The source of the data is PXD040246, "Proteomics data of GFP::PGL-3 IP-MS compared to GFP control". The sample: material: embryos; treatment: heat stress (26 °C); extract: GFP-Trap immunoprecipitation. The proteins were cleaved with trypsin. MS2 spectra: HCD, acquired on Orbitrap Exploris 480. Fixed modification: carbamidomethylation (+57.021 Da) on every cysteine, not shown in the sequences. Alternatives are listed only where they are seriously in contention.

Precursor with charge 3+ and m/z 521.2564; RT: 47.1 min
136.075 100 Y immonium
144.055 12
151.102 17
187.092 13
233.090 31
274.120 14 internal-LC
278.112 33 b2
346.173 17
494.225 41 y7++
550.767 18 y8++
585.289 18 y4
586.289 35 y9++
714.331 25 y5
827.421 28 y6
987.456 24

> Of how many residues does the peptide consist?
It contains 12 residues.

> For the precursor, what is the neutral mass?
Result 1560.747 Da; calc: (m/z − 1.00728) × 3.

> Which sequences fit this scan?
YNLALCLEHLCR [almost certain]

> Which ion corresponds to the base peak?
The peak at m/z 136.075 is the ion Y immonium, which here means the immonium ion of tyrosine.